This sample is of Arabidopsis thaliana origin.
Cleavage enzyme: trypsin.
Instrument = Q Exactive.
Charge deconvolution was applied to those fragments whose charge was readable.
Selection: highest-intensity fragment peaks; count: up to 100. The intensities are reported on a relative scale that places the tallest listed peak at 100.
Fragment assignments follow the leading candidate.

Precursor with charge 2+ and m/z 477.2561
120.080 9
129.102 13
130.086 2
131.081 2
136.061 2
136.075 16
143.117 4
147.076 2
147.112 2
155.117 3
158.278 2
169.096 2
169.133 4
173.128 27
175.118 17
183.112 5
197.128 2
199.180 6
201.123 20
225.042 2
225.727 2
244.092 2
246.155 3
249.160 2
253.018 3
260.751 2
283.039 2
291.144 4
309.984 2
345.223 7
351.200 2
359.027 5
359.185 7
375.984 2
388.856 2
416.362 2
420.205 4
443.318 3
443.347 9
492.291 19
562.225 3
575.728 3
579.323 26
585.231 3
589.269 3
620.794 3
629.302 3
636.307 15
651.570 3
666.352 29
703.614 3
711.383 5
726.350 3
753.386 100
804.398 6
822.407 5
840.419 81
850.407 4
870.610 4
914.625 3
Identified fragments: y1 +R at 175.118; y2 +A at 246.155; y3 +V at 345.223; y4 +F at 492.291; y5 +S at 579.323; y6 +S at 666.352; y7 +S at 753.386; y8 +S at 840.419; b2 +LS at 201.123; y8-H2O at 822.407; b2-H2O at 183.112; a2 at 173.128; imm F at 120.080
Best hit: LSSSSFVAR 99%
Molecular formula: C41H68N12O14; Monoisotopic mass: 952.4978 Da; Intensity explained: 65%; Bond coverage: 8 of 8; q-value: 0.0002